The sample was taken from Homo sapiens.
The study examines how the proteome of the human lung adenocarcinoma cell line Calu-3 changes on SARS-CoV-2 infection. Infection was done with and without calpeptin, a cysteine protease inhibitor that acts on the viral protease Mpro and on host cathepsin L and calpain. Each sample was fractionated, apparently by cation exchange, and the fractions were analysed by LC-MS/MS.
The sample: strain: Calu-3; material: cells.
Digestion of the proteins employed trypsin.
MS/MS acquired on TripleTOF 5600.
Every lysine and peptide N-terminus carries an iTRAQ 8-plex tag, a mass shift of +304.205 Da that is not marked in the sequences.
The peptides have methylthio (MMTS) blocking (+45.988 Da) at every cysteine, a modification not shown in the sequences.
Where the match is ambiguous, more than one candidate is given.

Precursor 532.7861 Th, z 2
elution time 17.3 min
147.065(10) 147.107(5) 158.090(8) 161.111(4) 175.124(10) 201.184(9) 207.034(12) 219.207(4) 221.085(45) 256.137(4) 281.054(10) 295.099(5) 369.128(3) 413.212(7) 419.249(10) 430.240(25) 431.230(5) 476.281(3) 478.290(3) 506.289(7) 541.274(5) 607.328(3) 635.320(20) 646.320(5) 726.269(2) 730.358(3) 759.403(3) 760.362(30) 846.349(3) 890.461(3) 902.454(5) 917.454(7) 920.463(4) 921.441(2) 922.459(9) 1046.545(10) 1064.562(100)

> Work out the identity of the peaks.
430.24 [y4], 646.32 [y6 +SE], 419.25 [b1 +N], 506.29 [b2 +S], 635.32 [b3 +E], 890.46 [b6 +PSA], 158.09 [y1-NH3], 413.21 [y4-NH3], 541.27 [y5-H2O], 478.29 [a2], 607.33 [a3], 1064.56 [precursor]

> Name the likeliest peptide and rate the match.
NSEPSAR
Chance of being right: 0.90

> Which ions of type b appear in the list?
b1, b2, b3 and b6.

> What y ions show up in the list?
y4 and y6.

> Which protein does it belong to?
Septin-9 (SEPTIN9, Q9UHD8), residues 70 to 76.

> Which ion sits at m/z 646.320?
The signal at m/z 646.320 corresponds to y6, namely the last 6 residues (SEPSAR), charge 1+.